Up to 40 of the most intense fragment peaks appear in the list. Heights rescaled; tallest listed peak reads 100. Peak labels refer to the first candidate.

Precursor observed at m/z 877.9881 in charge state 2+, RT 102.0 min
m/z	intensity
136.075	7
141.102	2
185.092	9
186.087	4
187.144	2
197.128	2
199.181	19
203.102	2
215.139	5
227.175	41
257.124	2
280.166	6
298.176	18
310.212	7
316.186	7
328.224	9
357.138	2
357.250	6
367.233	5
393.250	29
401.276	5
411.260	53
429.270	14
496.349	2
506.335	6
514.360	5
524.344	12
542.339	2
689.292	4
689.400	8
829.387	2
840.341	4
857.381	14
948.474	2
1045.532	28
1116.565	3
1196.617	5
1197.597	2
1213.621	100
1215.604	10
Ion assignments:
357.250 → y3 +PLK
689.400 → y6 +FNA
948.474 → y9 +SGD
1045.532 → y10 +P
1116.565 → y11 +A
1213.621 → y12 +P
227.175 → b2 +II
328.224 → b3 +T
429.270 → b4 +T
310.212 → b3-H2O
411.260 → b4-H2O
524.344 → b5-H2O
199.181 → a2
401.276 → a4
185.092 → int. PS
186.087 → int. NA
187.144 → int. IT-CO
197.128 → int. IT-H2O
203.102 → int. TT
215.139 → int. IT
298.176 → int. ITT-H2O
316.186 → int. ITT
357.138 → int. PSGD
Putative peptide: IITTIPAPSGDFNAPLK
Certainty: secure
Mods: none | Chemical formula: C81H131N19O24 | Precursor mass error: +0.1 ppm | Intensity explained: 77% | Backbone bonds with an ion: 9 of 16 | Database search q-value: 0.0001 | Protein match: Elongation factor 4 (lepA, O25122) | Location: 181-197 | Protein's organism: Helicobacter pylori | Order not shown by the fragments: S9-D11, F12-A14, P15-K17

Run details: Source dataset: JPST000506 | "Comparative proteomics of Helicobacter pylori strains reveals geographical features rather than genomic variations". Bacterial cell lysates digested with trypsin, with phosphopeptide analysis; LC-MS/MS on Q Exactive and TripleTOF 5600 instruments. Experimental condition: organism: Helicobacter pylori. Cleavage enzyme: trypsin.